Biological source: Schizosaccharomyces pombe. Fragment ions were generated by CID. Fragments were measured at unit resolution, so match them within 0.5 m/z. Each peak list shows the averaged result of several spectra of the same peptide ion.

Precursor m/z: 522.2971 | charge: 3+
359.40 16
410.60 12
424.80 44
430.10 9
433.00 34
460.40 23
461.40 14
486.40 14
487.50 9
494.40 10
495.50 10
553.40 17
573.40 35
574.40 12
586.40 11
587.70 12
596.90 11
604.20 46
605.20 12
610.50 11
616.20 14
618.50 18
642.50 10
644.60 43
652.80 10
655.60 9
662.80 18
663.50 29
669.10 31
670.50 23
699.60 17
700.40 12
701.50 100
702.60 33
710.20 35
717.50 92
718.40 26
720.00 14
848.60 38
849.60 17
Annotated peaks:
460.40	y4
573.40	y5 +L
701.50	y6 +Q
848.60	y7 +F
424.80	y7^2
604.20	b6
717.50	b7 +L
359.40	b7^2
433.00	b8^2 +F
553.40	b10^2 +QL
596.90	b11^2 +S
710.20	b13^2 +LL
644.60	b12-18^2
574.40	y5+i
605.20	b6+i
702.60	y6+i
718.40	b7+i
849.60	y7+i
Proposed peptide: M(+15.99)AALSNLFQLSLLK (very likely, 90%)
Modified residues: oxidation on M1
Formula: C71H121N17O20S
Theoretical neutral mass: 1563.8695 Da
Matched intensity: 67%
Backbone bonds with an ion: 7 of 13
Source protein: GPI ethanolamine phosphate transferase 2 (las21, Q09782)
Species: Schizosaccharomyces pombe